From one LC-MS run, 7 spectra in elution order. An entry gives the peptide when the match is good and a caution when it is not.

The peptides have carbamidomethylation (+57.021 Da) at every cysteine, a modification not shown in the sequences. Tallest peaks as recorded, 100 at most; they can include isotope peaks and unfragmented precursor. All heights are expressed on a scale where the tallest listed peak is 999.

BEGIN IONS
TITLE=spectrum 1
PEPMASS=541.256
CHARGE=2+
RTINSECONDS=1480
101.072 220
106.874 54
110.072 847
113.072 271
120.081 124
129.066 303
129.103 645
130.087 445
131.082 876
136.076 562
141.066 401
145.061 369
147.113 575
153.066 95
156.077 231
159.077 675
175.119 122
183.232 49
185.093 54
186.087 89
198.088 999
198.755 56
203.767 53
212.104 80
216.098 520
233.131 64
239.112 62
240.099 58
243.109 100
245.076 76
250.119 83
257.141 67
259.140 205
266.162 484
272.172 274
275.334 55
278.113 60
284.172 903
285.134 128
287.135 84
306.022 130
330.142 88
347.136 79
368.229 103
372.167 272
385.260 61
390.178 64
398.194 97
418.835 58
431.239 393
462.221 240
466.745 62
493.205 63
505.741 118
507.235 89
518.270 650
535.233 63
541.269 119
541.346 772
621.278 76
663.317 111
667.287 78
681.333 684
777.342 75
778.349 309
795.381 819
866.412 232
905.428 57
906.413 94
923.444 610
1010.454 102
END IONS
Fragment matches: 147.11 [y1] | 284.17 [y2] | 431.24 [y3] | 518.27 [y4] | 681.33 [y5] | 795.38 [y6] | 398.19 [y6++] | 866.41 [y7] | 923.44 [y8] | 462.22 [y8++] | 1010.45 [y9] | 505.74 [y9++] | 159.08 [b2] | 216.10 [b3] | 287.14 [b4] | 129.10 [y1-H2O] | 130.09 [y1-NH3] | 266.16 [y2-H2O] | 663.32 [y5-H2O] | 778.35 [y6-NH3] | 905.43 [y8-H2O] | 906.41 [y8-NH3] | 141.07 [b2-H2O] | 198.09 [b3-H2O] | 131.08 [a2] | 259.14 [a4] | 101.07 [internal GA-CO] | 129.07 [internal GA] | 145.06 [internal SG] | 186.09 [internal AN] | 243.11 [internal GAN] | 250.12 [internal NY-CO] | 257.14 [internal FH-CO] | 278.11 [internal NY] | 285.13 [internal FH] | 330.14 [internal SGAN] | 372.17 [internal SFH] | 535.23 [internal YSFH] | 110.07 [Imm-H] | 120.08 [Imm-F] | 136.08 [Imm-Y]
Possible peptides:
* ASGANYSFHK (confidence 99%)
Monoisotopic mass: 1080.4989 Da
Explained intensity: 81%
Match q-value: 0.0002
Protein match: Drebrin-like protein (DBNL, Q9UJU6)
Residues: 135-144
Species: Homo sapiens
Order not shown by the fragments: none

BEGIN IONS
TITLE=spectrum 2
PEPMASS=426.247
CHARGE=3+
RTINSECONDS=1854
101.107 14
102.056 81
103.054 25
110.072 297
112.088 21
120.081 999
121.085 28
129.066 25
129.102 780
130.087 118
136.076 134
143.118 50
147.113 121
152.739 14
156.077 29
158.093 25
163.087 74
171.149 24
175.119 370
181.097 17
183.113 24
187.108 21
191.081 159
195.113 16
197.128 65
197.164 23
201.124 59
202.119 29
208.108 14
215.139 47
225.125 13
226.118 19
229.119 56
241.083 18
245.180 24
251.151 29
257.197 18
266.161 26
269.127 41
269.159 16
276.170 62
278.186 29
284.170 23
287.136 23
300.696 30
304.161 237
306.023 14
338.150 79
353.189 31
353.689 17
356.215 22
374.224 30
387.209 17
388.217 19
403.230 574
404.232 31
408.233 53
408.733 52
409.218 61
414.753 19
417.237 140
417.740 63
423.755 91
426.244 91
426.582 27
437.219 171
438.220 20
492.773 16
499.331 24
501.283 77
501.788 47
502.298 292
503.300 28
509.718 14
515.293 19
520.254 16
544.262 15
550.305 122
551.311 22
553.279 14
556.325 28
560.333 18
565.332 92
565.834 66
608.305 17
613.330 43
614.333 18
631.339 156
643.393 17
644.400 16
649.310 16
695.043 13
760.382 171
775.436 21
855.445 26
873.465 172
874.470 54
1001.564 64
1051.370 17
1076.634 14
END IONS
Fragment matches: 175.12 [y1] | 304.16 [y2] | 403.23 [y3] | 202.12 [y3++] | 502.30 [y4] | 631.34 [y5] | 760.38 [y6] | 873.47 [y7] | 1001.56 [y8] | 501.28 [y8++] | 565.33 [y9++] | 276.17 [b2] | 775.44 [b6] | 388.22 [b6++] | 158.09 [y1-NH3] | 287.14 [y2-NH3] | 613.33 [y5-H2O] | 855.45 [y7-H2O] | 492.77 [y8-NH3++] | 556.33 [y9-H2O++] | 426.24 [parent+++] | 201.12 [internal EV-CO] | 229.12 [internal EV] | 257.20 [internal KK] | 101.11 [Imm-K] | 102.06 [Imm-E] | 112.09 [Imm-R-NH3] | 120.08 [Imm-F] | 121.09 [Imm-F M+1] | 404.23 [y3 M+1] | 426.58 [parent+++ M+1] | 501.79 [y8++ M+1] | 503.30 [y4 M+1] | 565.83 [y9++ M+1] | 614.33 [y5-H2O M+1] | 874.47 [y7 M+1]
Possible peptides:
* FKKIEEVVER (confidence 99%)
Monoisotopic mass: 1275.7187 Da
Explained intensity: 53%
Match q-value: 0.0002
Protein match: Aldehyde dehydrogenase X, mitochondrial (ALDH1B1, P30837)
Residues: 427-436
Species: Homo sapiens
Order not shown by the fragments: none

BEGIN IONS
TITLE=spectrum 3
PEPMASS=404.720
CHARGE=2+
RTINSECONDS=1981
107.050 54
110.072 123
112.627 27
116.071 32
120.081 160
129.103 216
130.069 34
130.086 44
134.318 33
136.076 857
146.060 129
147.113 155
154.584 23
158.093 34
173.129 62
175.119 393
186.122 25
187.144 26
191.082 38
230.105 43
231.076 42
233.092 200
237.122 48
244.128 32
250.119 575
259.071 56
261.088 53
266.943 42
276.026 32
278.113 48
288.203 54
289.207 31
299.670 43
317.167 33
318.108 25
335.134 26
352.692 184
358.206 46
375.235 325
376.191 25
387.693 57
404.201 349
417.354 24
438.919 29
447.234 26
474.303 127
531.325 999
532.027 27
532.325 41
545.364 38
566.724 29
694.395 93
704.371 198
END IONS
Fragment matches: 175.12 [y1] | 288.20 [y2] | 375.24 [y3] | 474.30 [y4] | 531.33 [y5] | 278.11 [b2] | 335.13 [b3] | 158.09 [y1-NH3] | 358.21 [y3-NH3] | 261.09 [b2-NH3] | 318.11 [b3-NH3] | 250.12 [a2] | 244.13 [internal GVS] | 136.08 [Imm-Y] | 532.33 [y5 M+1]
Possible peptides:
* NYGVSIR (confidence 99%)
Monoisotopic mass: 807.4239 Da
Explained intensity: 56%
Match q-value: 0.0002
Protein match: UDP-glucuronosyltransferase 3A1 (UGT3A1, Q6NUS8)
Residues: 405-411
Species: Homo sapiens
Order not shown by the fragments: N1-Y2

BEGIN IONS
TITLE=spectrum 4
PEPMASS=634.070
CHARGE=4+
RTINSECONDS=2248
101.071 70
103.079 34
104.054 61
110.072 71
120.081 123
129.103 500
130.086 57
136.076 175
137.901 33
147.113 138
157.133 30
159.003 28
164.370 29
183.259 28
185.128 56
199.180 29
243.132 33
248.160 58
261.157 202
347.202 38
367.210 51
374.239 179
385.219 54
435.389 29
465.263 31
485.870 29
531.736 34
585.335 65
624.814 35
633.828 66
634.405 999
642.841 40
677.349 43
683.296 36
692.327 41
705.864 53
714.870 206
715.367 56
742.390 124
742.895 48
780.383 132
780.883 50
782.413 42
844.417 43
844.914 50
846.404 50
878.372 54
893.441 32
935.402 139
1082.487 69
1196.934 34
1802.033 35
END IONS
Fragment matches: 147.11 [y1] | 248.16 [y2] | 385.22 [y3] | 585.34 [y5] | 846.40 [y7] | 642.84 [b11++] | 714.87 [b13++] | 780.38 [b14++] | 844.42 [b15++] | 129.10 [y1-H2O] | 130.09 [y1-NH3] | 367.21 [y3-H2O] | 782.41 [y7-CH4SO] | 677.35 [b12-H2O++] | 705.86 [b13-H2O++] | 101.07 [Imm-Q] | 104.05 [Imm-M] | 110.07 [Imm-H] | 715.37 [b13++ M+1] | 780.88 [b14++ M+1] | 844.91 [b15++ M+1]
Possible peptides:
* KLLEGEESRLESGMQNM[Oxidation]SIHTK (confidence 90%)
Monoisotopic mass: 2532.2312 Da
Explained intensity: 40%
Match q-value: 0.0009
Protein match: Keratin, type II cytoskeletal 8 (KRT8, P05787)
Residues: 393-414
Species: Homo sapiens
Order not shown by the fragments: K1-E11, S12-G13, N16-M17, S18-I19

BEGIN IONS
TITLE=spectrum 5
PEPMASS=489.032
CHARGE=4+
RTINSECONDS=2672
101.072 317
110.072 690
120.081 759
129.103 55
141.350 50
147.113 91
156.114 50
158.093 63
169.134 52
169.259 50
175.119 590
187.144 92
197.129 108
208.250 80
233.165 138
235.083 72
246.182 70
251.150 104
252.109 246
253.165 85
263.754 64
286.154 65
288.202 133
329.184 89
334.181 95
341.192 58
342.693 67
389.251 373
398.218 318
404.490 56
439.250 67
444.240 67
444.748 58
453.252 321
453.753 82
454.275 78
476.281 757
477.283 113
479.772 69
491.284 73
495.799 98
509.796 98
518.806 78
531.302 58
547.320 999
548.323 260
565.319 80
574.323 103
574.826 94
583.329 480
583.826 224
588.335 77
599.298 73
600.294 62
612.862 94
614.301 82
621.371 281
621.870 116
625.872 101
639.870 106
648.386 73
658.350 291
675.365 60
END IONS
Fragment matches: 175.12 [y1] | 288.20 [y2] | 389.25 [y3] | 476.28 [y4] | 547.32 [y5] | 621.37 [y11++] | 398.22 [b3] | 599.30 [b5] | 491.28 [b8++] | 583.33 [b10++] | 639.87 [b11++] | 158.09 [y1-NH3] | 658.35 [y6-NH3] | 329.18 [y6-H2O++] | 612.86 [y11-NH3++] | 531.30 [b9-NH3++] | 574.32 [b10-H2O++] | 233.17 [a2] | 251.15 [internal LH] | 252.11 [internal HN] | 341.19 [internal RPS] | 454.28 [internal LRPS] | 101.07 [Imm-Q] | 110.07 [Imm-H] | 120.08 [Imm-F] | 477.28 [y4 M+1] | 548.32 [y5 M+1] | 574.83 [b10-H2O++ M+1] | 583.83 [b10++ M+1] | 621.87 [y11++ M+1]
Possible peptides:
* FLHNSILRPSLQASTLR (confidence 99%)
Monoisotopic mass: 1952.0956 Da
Explained intensity: 75%
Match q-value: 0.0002
Protein match: Glutathione hydrolase 5 proenzyme (GGT5, P36269)
Residues: 183-199
Species: Homo sapiens
Order not shown by the fragments: F1-H3, N4-S5, L7-R8, P9-S10

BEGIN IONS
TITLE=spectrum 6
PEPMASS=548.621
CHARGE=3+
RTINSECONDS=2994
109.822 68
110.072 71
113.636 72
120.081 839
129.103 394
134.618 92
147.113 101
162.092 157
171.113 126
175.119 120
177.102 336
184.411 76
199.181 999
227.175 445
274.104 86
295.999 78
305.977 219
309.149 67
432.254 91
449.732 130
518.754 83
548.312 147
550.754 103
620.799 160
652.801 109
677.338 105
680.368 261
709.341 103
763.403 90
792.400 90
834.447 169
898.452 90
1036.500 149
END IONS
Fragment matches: 175.12 [y1] | 432.25 [y3] | 680.37 [y5] | 898.45 [y7] | 449.73 [y7++] | 550.75 [y9++] | 652.80 [y11++] | 709.34 [y12++] | 227.18 [b2] | 834.45 [y7-CH4SO] | 1036.50 [y9-CH4SO] | 518.75 [y9-CH4SO++] | 620.80 [y11-CH4SO++] | 199.18 [a2] | 171.11 [internal LG] | 274.10 [internal SDA] | 120.08 [Imm-F]
Possible peptides:
* LLLGFSDAM[Oxidation]TFKER (confidence 50%)
* ILLGFSDAM[Oxidation]TFKER (confidence 50%)
Leucine and isoleucine cannot be told apart here.

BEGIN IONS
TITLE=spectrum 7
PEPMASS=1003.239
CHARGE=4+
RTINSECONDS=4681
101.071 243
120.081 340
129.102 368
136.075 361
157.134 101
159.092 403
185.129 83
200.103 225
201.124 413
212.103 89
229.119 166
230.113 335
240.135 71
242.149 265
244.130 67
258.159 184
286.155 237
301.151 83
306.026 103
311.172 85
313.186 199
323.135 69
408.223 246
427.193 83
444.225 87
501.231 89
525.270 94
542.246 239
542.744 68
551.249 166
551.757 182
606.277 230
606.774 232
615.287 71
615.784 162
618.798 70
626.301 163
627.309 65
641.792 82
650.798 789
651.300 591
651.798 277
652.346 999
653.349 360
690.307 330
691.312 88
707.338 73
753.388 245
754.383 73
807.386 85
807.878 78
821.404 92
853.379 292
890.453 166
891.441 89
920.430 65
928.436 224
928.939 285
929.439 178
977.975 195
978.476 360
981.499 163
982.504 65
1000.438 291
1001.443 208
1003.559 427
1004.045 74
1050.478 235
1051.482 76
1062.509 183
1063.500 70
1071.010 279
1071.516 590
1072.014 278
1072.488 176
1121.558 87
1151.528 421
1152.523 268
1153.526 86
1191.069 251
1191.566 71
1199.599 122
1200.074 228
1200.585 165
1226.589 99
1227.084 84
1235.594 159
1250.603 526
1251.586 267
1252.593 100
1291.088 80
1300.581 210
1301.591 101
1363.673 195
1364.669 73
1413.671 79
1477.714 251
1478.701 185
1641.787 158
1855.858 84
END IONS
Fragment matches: 408.22 [y4] | 652.35 [y6] | 753.39 [y7] | 890.45 [y8] | 1050.48 [y9] | 1151.53 [y10] | 1250.60 [y11] | 1363.67 [y12] | 1477.71 [y13] | 1855.86 [y16] | 928.44 [y16++] | 977.98 [y17++] | 1071.01 [y18++] | 1199.60 [y21++] | 229.12 [b2] | 690.31 [b6] | 853.38 [b7] | 427.19 [b7++] | 1000.44 [b8] | 551.25 [b9++] | 615.29 [b10++] | 1300.58 [b11] | 650.80 [b11++] | 1413.67 [b12] | 707.34 [b12++] | 129.10 [y1-H2O] | 1062.51 [y18-NH3++] | 1191.07 [y21-NH3++] | 1226.59 [y22-NH3++] | 525.27 [b5-H2O] | 542.25 [b9-H2O++] | 606.28 [b10-H2O++] | 606.77 [b10-NH3++] | 641.79 [b11-H2O++] | 201.12 [a2] | 157.13 [internal AL-CO] | 185.13 [internal AL] | 200.10 [internal QA] | 212.10 [internal TQ-H2O] | 230.11 [internal TQ] | 242.15 [internal LQ] | 244.13 [internal DK] | 258.16 [internal VW-CO] | 286.16 [internal VW] | 301.15 [internal TQA] | 313.19 [internal QAL] | 444.23 [internal GTVW] | 101.07 [Imm-Q] | 120.08 [Imm-F] | 136.08 [Imm-Y] | 159.09 [Imm-W] | 542.74 [b9-H2O++ M+1] | 651.30 [b11++ M+1] | 651.80 [b11++ M+2] | 653.35 [y6 M+1] | 691.31 [b6 M+1] | 928.94 [y16++ M+1] | 929.44 [y16++ M+2] | 978.48 [y17++ M+1] | 1001.44 [b8 M+1] | 1051.48 [y9 M+1] | 1071.52 [y18++ M+1] | 1072.01 [y18++ M+2] | 1152.52 [y10 M+1] | 1153.53 [y10 M+2] | 1191.57 [y21-NH3++ M+1] | 1227.08 [y22-NH3++ M+1] | 1301.59 [b11 M+1] | 1364.67 [y12 M+1]
Possible peptides:
* DLDKAM[Oxidation]YFTQALQAGTVWVNTYNIVTCHTPFGGFK (confidence 99%)
Monoisotopic mass: 4008.9179 Da
Explained intensity: 80%
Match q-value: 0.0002
Protein match: Aldehyde dehydrogenase X, mitochondrial (ALDH1B1, P30837)
Residues: 452-486
Species: Homo sapiens
Order not shown by the fragments: D1-L2, D3-M6, Q13-A14, G15-V17, N20-Y22, P30-F31, G32-K35

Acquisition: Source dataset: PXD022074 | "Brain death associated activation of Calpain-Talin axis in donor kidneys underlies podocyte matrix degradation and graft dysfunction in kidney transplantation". Material from Homo sapiens was analysed. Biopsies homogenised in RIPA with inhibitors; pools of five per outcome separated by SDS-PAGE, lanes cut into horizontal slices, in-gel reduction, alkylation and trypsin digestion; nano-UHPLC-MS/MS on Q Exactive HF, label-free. Sample details: run type: fraction series; material: kidney cortex biopsy, pooled; fraction: gel slice 13. Cleaved with trypsin. Spectra from Q Exactive HF.